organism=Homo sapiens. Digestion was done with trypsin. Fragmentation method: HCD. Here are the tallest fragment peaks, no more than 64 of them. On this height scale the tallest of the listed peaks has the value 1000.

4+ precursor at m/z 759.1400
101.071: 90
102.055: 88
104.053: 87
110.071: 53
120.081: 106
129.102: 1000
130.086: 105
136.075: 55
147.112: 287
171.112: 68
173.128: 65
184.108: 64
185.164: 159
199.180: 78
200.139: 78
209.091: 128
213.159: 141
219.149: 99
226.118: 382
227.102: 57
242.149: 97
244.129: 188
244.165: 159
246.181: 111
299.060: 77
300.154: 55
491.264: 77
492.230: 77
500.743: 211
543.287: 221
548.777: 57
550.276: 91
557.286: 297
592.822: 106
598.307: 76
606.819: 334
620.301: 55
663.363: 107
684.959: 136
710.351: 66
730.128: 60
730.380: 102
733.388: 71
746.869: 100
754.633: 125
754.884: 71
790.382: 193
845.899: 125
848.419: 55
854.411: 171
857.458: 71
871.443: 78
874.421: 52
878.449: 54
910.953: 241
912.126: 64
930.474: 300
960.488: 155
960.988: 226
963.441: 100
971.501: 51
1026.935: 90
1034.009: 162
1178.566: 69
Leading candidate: DKGTGREQQIVIQSSGGLSKDDIENMVK via the M+1 peak (0.90)
Modifications: none; Monoisotopic mass: 3031.5244 Da; Cleavages seen: 19 of 27; Species: Homo sapiens; Order not fixed by the main ion series: G3-Q9, N25-M26
Annotation:
| m/z | ion |
|---|---|
| 129.10 | y1-H2O |
| 226.12 | b2-H2O |
| 606.82 | b11++ |
| 930.47 | y26+++ |
| 557.29 | b10++ |
| 147.11 | y1 |
| 910.95 | y17++ |
| 960.99 | y18++ isotope |
| 543.29 | b15+++ |
| 500.74 | b9++ |
| 790.38 | y15++ |
| 244.13 | b2 |
| 854.41 | y16++ |
| 185.16 | internal-IV-CO |
| 960.49 | y18++ |
| 213.16 | internal-IV |
| 754.63 | precursor-NH3++++ |
| 845.90 | y16-NH3++ |
| 246.18 | y2 |
| 663.36 | b12++ |
| 130.09 | y1-NH3 |
| 730.38 | y27++++ isotope |
| 746.87 | y14++ |
| 963.44 | y8 |
| 242.15 | internal-QI |
| 101.07 | immonium Q |
| 102.06 | immonium E |
| 104.05 | immonium M |
| 871.44 | b17++ |
| 491.26 | y4 |
| 492.23 | b9-NH3++ |
| 598.31 | b11-NH3++ |
| 733.39 | y6 |
| 754.88 | precursor-NH3++++ isotope |
| 1178.57 | y10 |
| 171.11 | internal-GL |
| 730.13 | y27++++ |
| 548.78 | b10-NH3++ |
| 227.10 | b2-NH3 |
| 620.30 | y5 |
| 848.42 | y7 |
| 971.50 | b19++ |